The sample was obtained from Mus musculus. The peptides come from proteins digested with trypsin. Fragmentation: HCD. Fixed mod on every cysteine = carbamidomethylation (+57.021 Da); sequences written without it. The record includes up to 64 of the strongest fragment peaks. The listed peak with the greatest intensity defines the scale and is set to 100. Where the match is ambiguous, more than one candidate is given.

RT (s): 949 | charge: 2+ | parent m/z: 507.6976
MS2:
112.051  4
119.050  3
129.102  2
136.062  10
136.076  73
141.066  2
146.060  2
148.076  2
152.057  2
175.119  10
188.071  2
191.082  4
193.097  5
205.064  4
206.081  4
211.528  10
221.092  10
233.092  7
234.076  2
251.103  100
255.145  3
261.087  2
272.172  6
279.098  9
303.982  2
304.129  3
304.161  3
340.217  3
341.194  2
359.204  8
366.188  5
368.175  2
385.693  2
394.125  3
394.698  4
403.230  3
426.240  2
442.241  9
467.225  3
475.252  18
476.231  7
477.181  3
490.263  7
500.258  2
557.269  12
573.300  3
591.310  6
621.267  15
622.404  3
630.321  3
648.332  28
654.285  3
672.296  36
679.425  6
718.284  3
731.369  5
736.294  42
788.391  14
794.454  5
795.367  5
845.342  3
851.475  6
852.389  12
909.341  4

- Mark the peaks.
  136.076 -> Imm-Y; 175.119 -> y1; 251.103 -> a2; 255.145 -> y2-NH3; 261.087 -> b2-H2O; 272.172 -> y2; 279.098 -> b2; 341.194 -> y3-H2O; 359.204 -> y3; 394.125 -> b3; 442.241 -> y4-CH4SO; 557.269 -> y5-CH4SO; 621.267 -> y5; 672.296 -> y6-CH4SO; 718.284 -> y6-H2O; 736.294 -> y6

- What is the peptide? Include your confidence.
  DYDDM(+15.99)SPR
Confidence: firm
Alternative assignments: -
Further peaks fit a co-eluting peptide: YGM(+15.99)GTSVER [z=2] - 221.092 -> b2; 304.161 -> y2; 403.230 -> y3; 490.263 -> y4; 591.310 -> y5; 648.332 -> y6; 795.367 -> y7; 852.389 -> y8